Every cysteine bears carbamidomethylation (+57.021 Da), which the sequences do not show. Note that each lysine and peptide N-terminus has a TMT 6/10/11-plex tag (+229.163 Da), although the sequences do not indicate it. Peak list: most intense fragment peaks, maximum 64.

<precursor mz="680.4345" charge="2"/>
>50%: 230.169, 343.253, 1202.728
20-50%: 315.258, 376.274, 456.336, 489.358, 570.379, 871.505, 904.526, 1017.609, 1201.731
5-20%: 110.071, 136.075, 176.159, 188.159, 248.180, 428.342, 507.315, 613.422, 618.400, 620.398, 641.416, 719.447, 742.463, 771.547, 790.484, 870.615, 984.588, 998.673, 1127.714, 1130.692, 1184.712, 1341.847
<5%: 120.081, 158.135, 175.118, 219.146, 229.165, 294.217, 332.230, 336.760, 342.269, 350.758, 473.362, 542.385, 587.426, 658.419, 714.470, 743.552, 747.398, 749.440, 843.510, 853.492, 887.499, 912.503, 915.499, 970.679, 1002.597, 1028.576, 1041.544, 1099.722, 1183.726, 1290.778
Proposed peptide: LINATELK (prob. 0.99)
Mods: only the fixed ones | Mass error: +0.4 ppm | Bond coverage: 7 of 7 | Protein match: Methionine--tRNA ligase, cytoplasmic (NEMVEDRAFT_v1g10320, A7SPM9) | Residues: 167-174 | Species: Nematostella vectensis | Measured neutral mass: 1358.854 Da
Marked peaks:
| m/z | ion |
|---|---|
| 376.274 | y1 |
| 489.358 | y2 |
| 618.400 | y3 |
| 719.447 | y4 |
| 790.484 | y5 |
| 904.526 | y6 |
| 1017.609 | y7 |
| 343.253 | b1 |
| 456.336 | b2 |
| 570.379 | b3 |
| 641.416 | b4 |
| 742.463 | b5 |
| 871.505 | b6 |
| 984.588 | b7 |
| 887.499 | y6-NH3 |
| 853.492 | b6-H2O |
| 315.258 | a1 |
| 428.342 | a2 |
| 542.385 | a3 |
| 613.422 | a4 |
| 714.470 | a5 |
| 843.510 | a6 |
| 230.169 | cleaved tag |

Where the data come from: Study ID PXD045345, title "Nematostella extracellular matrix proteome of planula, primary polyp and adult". The sample is from Nematostella vectensis. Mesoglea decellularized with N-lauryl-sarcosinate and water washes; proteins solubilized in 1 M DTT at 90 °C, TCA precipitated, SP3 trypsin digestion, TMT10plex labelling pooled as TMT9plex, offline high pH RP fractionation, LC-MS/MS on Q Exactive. The sample: material: decellularized mesoglea (extracellular matrix). Enzyme: trypsin. The data come from Q Exactive.